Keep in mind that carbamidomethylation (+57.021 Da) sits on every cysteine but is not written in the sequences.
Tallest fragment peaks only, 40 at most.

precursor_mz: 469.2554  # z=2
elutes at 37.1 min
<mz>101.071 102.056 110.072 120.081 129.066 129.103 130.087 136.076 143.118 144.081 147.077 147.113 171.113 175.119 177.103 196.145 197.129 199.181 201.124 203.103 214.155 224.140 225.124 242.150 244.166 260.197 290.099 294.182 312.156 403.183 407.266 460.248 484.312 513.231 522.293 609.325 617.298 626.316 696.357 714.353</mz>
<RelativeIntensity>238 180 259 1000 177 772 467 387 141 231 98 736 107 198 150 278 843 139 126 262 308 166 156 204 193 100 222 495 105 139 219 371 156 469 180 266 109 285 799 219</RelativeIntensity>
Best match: QLSSDLFK, confident, 99%
Modified residues: none; Chemical formula: C42H68N10O14; Mass error: +4.9 ppm; Cleavages seen: 6 of 7; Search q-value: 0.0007; Source protein: Malate synthase (LOC116307235, A0A6P8J861); Location: 533-540; Residues the ladder does not order: Q1-L2
Peak assignments: 147.11 = y1+, 294.18 = y2+, 407.27 = y3+, 522.29 = y4+, 609.33 = y5+, 696.36 = y6+, 242.15 = b2+, 129.10 = y1-H2O+, 130.09 = y1-NH3+, 224.14 = b2-H2O+, 225.12 = b2-NH3+, 312.16 = b3-NH3+, 513.23 = b5-H2O+, 626.32 = b6-H2O+, 101.07 = a1+, 214.16 = a2+, 460.25 = parent-H2O++, 201.12 = int. LS, 290.10 = int. SSD, 403.18 = int. LSSD, 120.08 = imm F

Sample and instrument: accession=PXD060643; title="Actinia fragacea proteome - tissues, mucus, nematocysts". organism=Actinia fragacea. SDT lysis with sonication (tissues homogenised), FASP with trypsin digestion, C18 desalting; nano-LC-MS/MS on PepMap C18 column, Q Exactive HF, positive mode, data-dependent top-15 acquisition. Experimental condition: extract: SDT buffer protein extract, trypsin digest. The sample was digested using trypsin. Run on Q Exactive HF, fragmented with HCD.